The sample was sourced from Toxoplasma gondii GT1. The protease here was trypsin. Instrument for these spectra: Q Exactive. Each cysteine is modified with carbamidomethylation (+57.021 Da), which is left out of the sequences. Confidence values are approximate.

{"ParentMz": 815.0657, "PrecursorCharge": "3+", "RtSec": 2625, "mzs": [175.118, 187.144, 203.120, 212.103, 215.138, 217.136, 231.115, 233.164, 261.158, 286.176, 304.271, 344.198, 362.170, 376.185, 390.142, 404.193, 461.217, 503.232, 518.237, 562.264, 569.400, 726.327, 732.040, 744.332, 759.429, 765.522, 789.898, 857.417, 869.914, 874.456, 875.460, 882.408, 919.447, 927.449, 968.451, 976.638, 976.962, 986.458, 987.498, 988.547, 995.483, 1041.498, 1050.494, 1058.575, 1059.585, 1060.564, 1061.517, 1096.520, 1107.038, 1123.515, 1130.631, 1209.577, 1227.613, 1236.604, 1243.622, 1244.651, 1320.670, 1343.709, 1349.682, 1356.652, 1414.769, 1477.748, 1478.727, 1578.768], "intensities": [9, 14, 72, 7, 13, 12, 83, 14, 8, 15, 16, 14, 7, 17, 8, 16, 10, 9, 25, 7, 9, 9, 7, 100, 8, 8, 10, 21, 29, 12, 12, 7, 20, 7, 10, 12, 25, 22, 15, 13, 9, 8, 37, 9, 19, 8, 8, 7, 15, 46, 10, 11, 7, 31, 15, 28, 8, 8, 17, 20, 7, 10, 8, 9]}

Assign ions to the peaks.
y3+ +PCK 404.193 | y4+ +G 461.217 | y5+ +G 518.237 | y7+ +PE 744.332 | y8+ +I 857.417 | y9+ +E 986.458 | y10+ +H 1123.515 | y10++ 562.264 | y11+ +I 1236.604 | y12+ +I 1349.682 | y14+ +GA 1477.748 | y15++ +T 789.898 | y16++ +C 869.914 | y17++ +V 919.447 | y18++ +D 976.962 | y19++ +F 1050.494 | y20++ +I 1107.038 | b2+ +VM 231.115 | b3+ +I 344.198 | b12+ 1320.670 | y7-H2O+ 726.327 | y9-H2O+ 968.451 | y19-H2O++ 1041.498 | a2+ 203.120 | int. GGP 212.103 | int. IF-CO 233.164 | int. IF 261.158 | int. FDV 362.170 | int. IFD 376.185 | int. CTGA 390.142

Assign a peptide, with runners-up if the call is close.
VMIFDVCTGAIIHEIPEGGPCK 0.99
Likely also present: TLAVNAALDATELVAR [z=2] - y1+ 175.118 | b2+ 215.138 | b3+ 286.176 | y7+ 759.429 | y8+ 874.456 | y10+ 1058.575